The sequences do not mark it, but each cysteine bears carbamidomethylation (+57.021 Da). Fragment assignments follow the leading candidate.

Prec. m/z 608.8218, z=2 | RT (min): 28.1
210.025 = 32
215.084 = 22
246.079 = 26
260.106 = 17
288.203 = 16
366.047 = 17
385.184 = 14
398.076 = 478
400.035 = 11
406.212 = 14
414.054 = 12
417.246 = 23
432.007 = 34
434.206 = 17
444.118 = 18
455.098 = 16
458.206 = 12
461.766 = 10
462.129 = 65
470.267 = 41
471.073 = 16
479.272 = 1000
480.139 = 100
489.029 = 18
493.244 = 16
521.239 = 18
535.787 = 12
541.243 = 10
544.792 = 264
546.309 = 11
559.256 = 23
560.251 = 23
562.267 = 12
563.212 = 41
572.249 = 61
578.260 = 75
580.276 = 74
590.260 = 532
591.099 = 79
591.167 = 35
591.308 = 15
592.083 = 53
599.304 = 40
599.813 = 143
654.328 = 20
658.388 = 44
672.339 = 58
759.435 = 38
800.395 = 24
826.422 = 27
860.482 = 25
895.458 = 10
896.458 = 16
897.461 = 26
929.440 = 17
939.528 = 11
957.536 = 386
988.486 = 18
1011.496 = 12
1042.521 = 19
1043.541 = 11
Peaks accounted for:
m/z 479.272: y8++
m/z 957.536: y8+
m/z 544.792: y9++
m/z 599.813: precursor-H2O++
m/z 672.339: b7+
m/z 658.388: y5+
m/z 470.267: y8-H2O++
m/z 759.435: y6+
m/z 860.482: y7+
m/z 800.395: b8+
m/z 417.246: y3+
m/z 559.256: b6+
m/z 654.328: b7-H2O+
m/z 1042.521: b10+
m/z 260.106: b3+
m/z 929.440: b9+
m/z 288.203: y2+
m/z 535.787: y9-H2O++
m/z 458.206: b5+
m/z 939.528: y8-H2O+
m/z 541.243: b6-H2O+
Proposed peptide: GAMPTTIQELR
Certainty: firm
Modified residues: none
Molecular formula: C51H89N15O17S
Calculated mass: 1215.6282 Da
Mass error: +0.7 ppm
Matched intensity: 51%
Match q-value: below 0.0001
Measured neutral mass: 1215.629 Da

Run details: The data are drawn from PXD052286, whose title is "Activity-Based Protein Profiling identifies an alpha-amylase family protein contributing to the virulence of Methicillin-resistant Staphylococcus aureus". The sample material stems from Staphylococcus aureus. Sample details: strain: USA300 JE2; material: cells; medium: tryptic soy agar with 100 mM MgCl2; time: 24 h growth; extract: streptavidin enrichment of probe-labelled proteins. Proteins were subjected to digestion with trypsin. Fragmentation by CID; spectra measured on LTQ Orbitrap.